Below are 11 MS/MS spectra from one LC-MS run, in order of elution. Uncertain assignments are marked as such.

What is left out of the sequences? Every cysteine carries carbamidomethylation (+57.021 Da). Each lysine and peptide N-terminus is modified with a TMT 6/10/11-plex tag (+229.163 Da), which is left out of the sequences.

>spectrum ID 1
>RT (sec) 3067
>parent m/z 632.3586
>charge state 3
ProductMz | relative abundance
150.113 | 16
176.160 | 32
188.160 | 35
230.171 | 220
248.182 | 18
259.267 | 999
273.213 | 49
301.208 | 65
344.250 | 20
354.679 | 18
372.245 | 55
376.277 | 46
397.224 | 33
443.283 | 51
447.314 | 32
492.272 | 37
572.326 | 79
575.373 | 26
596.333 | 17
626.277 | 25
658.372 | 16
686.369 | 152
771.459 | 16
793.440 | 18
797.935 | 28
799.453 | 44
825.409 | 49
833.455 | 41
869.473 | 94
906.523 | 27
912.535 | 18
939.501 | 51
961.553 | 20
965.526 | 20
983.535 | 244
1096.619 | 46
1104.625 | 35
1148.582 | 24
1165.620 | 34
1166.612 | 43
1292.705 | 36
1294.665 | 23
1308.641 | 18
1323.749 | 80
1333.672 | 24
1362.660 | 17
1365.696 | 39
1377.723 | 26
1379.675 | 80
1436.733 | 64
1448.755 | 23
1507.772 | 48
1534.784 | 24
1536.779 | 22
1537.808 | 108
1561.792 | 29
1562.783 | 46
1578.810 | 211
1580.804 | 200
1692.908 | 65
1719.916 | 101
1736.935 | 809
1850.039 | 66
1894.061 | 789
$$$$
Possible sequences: no confident match

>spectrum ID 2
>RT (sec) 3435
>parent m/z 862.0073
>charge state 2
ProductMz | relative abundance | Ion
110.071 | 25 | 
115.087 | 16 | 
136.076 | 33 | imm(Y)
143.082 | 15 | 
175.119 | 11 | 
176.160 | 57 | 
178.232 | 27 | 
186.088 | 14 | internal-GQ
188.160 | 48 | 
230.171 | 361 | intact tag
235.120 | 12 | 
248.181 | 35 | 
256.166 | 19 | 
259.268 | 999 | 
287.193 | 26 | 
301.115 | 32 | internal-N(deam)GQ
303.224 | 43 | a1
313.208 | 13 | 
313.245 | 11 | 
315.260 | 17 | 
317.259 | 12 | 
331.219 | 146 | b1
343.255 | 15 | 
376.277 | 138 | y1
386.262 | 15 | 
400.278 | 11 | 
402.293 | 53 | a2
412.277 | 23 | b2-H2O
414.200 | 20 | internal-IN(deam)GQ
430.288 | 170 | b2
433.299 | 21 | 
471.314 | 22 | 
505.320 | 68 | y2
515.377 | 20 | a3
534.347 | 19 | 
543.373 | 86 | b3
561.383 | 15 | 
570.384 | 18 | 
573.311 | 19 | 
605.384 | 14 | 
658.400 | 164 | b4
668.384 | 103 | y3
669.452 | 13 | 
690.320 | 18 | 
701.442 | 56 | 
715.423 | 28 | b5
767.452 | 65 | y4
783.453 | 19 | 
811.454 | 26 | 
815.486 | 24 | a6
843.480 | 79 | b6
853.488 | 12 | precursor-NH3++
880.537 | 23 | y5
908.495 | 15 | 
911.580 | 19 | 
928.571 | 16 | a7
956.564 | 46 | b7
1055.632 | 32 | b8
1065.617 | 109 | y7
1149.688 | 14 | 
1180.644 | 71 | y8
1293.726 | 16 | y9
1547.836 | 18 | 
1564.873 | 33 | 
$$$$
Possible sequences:
1) TVIN(deam)GQIVYEK (99%)

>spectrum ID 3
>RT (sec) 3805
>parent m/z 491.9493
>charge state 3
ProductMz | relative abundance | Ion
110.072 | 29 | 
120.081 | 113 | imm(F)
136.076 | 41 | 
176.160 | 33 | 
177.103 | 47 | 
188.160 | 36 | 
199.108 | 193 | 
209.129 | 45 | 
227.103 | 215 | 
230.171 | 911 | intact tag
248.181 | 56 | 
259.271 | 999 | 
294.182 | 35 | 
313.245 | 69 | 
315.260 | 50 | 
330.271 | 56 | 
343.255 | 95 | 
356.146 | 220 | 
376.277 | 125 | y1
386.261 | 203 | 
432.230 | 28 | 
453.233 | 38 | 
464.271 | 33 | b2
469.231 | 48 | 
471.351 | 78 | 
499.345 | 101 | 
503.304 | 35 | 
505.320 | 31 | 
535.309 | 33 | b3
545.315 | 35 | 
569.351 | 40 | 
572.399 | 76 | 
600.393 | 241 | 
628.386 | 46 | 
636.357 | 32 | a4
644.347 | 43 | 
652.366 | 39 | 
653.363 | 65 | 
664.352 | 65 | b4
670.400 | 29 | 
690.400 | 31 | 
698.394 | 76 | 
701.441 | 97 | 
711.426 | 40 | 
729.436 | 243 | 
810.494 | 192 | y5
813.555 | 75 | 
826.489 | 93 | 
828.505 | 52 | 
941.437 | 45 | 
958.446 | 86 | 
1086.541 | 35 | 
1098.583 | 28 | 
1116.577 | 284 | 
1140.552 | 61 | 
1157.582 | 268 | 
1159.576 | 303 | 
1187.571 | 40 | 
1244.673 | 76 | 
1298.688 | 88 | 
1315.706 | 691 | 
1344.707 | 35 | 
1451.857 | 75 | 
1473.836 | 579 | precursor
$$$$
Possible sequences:
1) FSAEGIIEK and a sodium ion in place of a proton (+21.982 Da), position not fixed by the fragments (25%)

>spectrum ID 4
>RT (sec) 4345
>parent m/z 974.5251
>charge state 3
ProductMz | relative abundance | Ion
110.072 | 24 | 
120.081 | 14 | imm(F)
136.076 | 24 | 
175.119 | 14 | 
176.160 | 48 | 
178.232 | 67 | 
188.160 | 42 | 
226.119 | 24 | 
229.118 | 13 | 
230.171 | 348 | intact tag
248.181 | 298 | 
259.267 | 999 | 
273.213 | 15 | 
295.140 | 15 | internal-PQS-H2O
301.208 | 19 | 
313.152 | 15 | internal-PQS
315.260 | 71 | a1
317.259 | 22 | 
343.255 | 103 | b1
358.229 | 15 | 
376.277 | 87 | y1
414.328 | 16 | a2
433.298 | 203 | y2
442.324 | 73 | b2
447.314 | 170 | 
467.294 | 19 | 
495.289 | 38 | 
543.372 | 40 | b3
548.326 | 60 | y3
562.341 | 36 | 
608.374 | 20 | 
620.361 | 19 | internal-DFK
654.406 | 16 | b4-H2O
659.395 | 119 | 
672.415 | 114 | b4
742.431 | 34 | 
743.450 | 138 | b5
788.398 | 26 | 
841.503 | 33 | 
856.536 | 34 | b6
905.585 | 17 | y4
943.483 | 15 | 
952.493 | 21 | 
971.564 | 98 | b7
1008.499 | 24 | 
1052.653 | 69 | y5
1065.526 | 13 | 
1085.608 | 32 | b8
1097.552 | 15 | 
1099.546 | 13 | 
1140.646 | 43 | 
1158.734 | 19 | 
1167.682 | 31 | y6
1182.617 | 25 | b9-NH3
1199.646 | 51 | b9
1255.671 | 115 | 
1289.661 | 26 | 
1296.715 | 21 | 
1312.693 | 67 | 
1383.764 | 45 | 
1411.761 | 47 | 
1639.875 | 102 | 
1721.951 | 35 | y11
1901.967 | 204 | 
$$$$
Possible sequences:
1) LVTEALDNNPQSIEDFKN(deam)GK selected as M+1 (75%)
2) LVTEALDNNPQ(deam)SIEDFKN(deam)GK (10%)
A deamidated peptide is hard to tell from a heavier isotope of the unmodified one.

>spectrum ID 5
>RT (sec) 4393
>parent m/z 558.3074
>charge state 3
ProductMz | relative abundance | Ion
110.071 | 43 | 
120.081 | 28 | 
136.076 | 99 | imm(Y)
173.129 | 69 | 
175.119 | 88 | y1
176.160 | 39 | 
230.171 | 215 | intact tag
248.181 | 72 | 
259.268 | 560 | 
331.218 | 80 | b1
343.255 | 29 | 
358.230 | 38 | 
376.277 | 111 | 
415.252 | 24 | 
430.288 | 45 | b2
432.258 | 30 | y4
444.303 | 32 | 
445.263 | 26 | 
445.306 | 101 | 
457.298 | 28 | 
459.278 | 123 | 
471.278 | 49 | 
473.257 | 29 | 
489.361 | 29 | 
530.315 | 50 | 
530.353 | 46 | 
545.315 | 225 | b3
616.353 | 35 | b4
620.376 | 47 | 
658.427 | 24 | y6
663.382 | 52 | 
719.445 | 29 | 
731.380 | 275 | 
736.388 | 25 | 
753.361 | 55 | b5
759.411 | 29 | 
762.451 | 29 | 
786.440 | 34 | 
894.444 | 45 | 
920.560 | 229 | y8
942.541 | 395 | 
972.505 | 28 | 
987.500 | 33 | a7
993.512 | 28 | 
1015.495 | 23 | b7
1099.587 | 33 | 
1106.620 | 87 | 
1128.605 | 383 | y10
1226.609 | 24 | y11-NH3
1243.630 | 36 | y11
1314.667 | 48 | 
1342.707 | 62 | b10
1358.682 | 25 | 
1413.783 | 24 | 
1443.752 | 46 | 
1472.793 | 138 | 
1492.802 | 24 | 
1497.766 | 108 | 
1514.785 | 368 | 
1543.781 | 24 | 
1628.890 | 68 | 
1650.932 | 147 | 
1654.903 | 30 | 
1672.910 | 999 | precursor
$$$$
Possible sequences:
1) TVDADYVLITVGR with a sodium ion in place of a proton (+21.982 Da); the site is not settled (90%)

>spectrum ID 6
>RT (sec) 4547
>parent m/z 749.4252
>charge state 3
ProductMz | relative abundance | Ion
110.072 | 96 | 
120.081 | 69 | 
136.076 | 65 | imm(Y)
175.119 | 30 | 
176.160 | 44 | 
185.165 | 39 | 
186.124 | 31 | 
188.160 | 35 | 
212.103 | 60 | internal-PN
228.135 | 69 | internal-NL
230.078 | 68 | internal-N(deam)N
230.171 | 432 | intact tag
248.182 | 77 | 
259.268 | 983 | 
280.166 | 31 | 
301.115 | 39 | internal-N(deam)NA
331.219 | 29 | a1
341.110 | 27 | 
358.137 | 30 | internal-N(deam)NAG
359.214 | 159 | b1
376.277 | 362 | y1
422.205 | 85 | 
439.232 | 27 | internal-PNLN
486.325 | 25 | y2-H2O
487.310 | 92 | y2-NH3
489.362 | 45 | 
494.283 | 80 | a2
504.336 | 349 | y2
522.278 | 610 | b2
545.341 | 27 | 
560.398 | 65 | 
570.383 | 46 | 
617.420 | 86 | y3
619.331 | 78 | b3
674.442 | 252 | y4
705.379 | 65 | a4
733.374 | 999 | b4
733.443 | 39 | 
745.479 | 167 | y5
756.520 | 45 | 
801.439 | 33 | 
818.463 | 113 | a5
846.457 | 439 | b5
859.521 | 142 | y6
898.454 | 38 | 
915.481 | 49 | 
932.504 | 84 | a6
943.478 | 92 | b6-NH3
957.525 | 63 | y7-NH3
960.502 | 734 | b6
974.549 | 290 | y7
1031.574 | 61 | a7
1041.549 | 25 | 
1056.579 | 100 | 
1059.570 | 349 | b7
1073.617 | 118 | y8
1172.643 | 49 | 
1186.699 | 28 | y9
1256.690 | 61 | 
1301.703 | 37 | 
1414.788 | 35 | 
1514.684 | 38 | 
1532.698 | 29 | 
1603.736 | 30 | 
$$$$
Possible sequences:
1) EYPNLNVLVN(deam)NAGIQK selected as M+1 (85%)

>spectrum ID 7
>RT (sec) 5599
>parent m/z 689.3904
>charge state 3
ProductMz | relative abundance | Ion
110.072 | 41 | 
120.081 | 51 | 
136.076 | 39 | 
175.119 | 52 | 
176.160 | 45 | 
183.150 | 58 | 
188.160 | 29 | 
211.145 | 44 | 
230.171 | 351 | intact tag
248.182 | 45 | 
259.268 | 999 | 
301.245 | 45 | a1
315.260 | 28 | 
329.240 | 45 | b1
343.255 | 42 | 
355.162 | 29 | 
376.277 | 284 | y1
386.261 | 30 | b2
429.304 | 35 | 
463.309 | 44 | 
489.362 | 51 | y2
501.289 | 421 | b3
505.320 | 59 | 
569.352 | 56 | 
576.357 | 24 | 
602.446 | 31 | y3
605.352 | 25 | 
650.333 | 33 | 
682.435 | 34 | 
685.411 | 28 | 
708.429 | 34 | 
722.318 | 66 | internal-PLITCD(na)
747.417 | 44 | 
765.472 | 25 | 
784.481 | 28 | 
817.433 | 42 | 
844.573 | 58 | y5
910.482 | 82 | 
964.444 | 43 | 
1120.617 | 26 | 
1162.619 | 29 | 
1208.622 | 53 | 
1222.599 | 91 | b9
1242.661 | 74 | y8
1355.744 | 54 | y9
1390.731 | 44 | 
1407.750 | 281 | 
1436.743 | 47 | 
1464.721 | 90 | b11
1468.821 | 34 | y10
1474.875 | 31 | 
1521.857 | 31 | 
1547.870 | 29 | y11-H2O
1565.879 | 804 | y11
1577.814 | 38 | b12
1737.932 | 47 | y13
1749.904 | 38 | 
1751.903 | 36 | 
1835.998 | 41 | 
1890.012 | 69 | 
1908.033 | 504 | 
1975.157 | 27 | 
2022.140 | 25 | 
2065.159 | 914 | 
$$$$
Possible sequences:
1) VGDPLITCDLELIK, carrying a sodium ion in place of a proton (+21.982 Da) at an undetermined site (90%)

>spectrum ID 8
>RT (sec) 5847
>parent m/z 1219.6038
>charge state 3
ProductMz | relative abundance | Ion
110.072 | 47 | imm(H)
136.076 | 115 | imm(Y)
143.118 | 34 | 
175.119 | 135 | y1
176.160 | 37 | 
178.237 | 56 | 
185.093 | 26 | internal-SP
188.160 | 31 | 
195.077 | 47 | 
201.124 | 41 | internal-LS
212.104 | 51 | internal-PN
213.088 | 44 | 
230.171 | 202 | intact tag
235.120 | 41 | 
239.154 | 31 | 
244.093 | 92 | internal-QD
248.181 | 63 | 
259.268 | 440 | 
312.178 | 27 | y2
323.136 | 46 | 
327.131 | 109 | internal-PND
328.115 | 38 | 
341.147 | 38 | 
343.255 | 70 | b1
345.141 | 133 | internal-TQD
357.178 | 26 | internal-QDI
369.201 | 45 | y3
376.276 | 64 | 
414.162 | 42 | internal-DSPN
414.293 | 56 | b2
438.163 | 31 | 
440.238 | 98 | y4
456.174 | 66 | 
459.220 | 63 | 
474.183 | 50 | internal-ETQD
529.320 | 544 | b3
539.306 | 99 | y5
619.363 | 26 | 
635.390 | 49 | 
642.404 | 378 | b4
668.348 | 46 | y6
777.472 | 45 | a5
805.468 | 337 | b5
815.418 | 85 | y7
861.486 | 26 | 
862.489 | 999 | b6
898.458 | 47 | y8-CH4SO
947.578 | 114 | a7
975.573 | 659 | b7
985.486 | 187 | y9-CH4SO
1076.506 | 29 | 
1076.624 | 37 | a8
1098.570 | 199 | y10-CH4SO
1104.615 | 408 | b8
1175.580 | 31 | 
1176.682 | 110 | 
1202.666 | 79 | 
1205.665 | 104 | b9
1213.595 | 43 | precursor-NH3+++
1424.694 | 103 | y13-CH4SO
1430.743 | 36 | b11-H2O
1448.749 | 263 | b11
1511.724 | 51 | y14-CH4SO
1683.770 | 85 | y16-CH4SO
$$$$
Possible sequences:
1) LADIYGIETQDIYAIGDSPNDLSM(ox)FEVAGHR selected as M+1 (50%)
2) LADLYGIETQDIYAIGDSPNDLSM(ox)FEVAGHR selected as M+1 (50%)
The sequence fits with Ile and with Leu.

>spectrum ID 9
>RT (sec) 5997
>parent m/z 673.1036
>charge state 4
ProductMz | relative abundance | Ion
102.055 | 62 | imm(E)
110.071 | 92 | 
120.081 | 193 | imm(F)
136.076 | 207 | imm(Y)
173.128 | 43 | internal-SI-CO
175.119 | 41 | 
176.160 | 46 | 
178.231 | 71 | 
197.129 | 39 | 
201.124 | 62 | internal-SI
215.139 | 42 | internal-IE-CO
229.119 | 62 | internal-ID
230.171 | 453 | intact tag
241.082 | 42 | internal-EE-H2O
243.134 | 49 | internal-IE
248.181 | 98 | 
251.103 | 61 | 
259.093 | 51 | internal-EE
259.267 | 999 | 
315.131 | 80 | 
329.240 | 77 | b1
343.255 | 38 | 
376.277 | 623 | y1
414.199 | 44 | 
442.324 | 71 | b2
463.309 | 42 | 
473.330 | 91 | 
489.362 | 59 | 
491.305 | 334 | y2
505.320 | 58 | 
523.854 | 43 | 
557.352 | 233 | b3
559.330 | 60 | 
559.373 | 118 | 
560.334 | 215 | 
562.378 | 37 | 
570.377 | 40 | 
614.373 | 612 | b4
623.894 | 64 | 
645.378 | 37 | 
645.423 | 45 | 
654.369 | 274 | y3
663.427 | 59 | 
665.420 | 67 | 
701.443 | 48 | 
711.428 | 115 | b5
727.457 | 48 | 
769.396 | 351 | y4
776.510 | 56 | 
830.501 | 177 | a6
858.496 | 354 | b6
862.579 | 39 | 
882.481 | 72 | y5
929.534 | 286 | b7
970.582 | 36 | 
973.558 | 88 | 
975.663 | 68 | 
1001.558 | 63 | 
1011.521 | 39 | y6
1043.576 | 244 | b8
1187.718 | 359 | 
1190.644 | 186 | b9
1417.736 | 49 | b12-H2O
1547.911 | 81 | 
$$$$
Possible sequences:
1) VIDGPFANFTGSIEEIDYDK selected as M+1 (99%)

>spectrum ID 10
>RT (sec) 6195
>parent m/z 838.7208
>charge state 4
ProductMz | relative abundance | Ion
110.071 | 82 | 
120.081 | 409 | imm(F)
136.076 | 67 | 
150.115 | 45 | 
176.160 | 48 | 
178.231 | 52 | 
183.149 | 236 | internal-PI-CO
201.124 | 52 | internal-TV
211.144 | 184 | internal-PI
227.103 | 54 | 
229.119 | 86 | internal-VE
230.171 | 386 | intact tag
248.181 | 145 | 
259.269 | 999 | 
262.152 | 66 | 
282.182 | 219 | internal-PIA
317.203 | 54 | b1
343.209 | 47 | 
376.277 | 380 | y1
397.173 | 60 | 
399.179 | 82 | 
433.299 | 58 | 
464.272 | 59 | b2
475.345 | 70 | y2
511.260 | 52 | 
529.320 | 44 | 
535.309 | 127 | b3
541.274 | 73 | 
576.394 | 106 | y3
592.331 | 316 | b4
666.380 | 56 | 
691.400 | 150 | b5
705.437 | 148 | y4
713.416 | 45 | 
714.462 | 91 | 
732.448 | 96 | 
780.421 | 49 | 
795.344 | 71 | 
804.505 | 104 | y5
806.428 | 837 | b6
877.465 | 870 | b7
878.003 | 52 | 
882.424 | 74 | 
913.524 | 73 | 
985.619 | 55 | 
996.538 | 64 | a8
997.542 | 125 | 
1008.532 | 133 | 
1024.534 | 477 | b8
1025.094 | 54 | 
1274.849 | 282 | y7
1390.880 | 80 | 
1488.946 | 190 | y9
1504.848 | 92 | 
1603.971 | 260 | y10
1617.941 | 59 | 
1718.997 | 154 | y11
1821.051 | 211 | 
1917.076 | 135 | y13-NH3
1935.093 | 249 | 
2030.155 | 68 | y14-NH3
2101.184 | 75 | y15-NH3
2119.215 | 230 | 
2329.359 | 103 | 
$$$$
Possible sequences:
1) SFAGVDAFPIALNTN(deam)DVDKIVETVK (70%)
2) SFAGVDAFPIALN(deam)TNDVDKIVETVK (20%)
The site of the modification is ambiguous.

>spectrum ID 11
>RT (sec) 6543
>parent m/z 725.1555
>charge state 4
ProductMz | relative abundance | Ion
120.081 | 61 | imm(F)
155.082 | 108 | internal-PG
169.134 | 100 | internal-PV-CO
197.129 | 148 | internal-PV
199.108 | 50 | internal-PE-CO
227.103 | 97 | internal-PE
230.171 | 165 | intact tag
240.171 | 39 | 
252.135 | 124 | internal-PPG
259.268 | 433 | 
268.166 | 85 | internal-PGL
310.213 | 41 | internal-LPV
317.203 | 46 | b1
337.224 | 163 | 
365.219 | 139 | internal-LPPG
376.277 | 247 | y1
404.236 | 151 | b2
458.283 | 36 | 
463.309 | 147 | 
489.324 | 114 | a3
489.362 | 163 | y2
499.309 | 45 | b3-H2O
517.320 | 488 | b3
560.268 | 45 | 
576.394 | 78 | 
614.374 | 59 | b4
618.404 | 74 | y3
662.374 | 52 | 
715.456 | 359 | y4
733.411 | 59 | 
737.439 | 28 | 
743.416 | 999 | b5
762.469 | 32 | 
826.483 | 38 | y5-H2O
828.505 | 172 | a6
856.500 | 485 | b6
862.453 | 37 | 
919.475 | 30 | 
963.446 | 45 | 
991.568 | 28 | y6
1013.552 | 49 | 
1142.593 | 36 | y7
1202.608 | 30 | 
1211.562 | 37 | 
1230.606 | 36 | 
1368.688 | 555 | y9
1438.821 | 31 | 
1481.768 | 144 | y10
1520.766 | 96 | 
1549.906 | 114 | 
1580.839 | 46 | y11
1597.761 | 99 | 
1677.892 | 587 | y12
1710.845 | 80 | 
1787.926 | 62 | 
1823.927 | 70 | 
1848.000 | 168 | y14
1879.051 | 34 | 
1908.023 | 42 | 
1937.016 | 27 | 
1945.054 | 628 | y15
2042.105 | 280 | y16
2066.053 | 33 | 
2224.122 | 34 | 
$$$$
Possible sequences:
1) SSLPELPPGLPVIPEEFEPELK with a sodium ion in place of a proton (+21.982 Da) (unlocalised) (90%)

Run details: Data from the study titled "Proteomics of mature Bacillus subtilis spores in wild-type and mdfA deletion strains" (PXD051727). The sample analysed here came from Bacillus subtilis PY79. Experimental condition: strain: PY79; material: mature spores; extract: high pH reversed-phase peptide fraction; fraction: 4. Digested with trypsin. Spectra were acquired on Orbitrap Fusion.